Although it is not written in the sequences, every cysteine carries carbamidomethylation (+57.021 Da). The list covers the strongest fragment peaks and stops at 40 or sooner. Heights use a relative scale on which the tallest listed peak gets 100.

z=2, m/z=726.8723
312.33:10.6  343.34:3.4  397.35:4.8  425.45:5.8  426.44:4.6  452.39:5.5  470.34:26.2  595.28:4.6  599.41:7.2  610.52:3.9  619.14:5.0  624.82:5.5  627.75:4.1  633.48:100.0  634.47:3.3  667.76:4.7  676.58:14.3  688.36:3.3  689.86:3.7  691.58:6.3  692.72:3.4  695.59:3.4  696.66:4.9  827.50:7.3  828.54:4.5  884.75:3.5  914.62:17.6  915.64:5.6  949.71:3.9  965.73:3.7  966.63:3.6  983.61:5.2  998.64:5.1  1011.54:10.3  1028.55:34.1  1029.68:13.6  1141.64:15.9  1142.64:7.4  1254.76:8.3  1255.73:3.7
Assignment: TPLLNSNNEPTPR (99%)
Modifications: none | Molecular formula: C61H101N19O22 | Error: -4.7 ppm | Backbone bonds with an ion: 8 of 12 | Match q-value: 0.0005 | Protein's organism: Drosophila melanogaster
Peak labels: {"y9": 1028.55, "y4": 470.34, "y8": 914.62, "y10": 1141.64, "y12^2": 676.58, "y9 iso1": 1029.68, "b3": 312.33, "y9-NH3": 1011.54, "y11": 1254.76, "y10 iso1": 1142.64, "y7": 827.50, "y5": 599.41, "b4": 425.45, "y8 iso1": 915.64, "y4-H2O": 452.39, "b9": 983.61, "a4": 397.35, "y7 iso1": 828.54, "y11 iso1": 1255.73, "y6-H2O": 695.59}

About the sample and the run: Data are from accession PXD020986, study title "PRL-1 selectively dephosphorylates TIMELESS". Taxonomy: Drosophila melanogaster. The sample: strain: S2; material: cells, immunoprecipitated gel band. Peptides were generated by digestion with trypsin. These are CID spectra acquired on LTQ Orbitrap Elite. Low-resolution MS/MS; allow 0.5 m/z on fragment masses.